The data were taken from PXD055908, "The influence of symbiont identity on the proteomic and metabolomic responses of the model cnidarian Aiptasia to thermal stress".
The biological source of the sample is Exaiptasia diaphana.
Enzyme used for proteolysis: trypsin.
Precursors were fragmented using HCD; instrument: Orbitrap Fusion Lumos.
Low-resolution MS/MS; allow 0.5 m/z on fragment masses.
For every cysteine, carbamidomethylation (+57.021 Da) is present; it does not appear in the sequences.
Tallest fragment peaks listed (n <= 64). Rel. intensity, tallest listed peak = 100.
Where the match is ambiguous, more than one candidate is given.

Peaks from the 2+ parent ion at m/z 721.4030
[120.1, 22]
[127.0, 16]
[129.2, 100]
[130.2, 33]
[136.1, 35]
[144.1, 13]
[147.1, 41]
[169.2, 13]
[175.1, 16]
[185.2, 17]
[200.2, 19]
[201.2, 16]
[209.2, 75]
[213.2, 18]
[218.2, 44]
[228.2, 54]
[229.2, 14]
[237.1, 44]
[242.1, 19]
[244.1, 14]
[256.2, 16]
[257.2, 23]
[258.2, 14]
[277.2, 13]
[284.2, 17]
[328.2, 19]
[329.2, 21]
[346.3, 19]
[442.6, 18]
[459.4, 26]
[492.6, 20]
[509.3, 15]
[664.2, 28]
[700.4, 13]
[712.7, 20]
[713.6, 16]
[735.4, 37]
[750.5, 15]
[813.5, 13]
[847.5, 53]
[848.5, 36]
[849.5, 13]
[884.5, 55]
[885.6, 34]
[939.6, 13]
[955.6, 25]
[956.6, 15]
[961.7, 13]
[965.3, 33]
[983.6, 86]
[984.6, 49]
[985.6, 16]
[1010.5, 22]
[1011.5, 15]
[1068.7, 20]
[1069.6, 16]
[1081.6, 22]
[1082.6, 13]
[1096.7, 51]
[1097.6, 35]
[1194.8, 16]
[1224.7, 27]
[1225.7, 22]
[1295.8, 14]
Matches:
1) DALRDEIAVLQAK (confidence 99%)
Formula: C62H108N18O21
Error: -1.5 ppm
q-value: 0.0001
From protein: Uncharacterized protein (A0A913WWE5)
Location: 209-221
Annotated peaks: 129.2: y1-H2O+, 147.1: y1+, 169.2: b2-H2O+, 200.2: y2-H2O+, 218.2: y2+, 328.2: y3-H2O+, 329.2: y3-NH3+, 346.3: y3+, 459.4: y4+, 664.2: y12++, 700.4: b6+, 712.7: parent-H2O++, 813.5: b7+, 884.5: b8+, 885.6: b8+ M+1, 955.6: a9+, 983.6: b9+, 984.6: b9+ M+1, 1068.7: a10+, 1096.7: b10+, 1097.6: b10+ M+1, 1224.7: b11+, 1225.7: b11+ M+1, 1295.8: b12+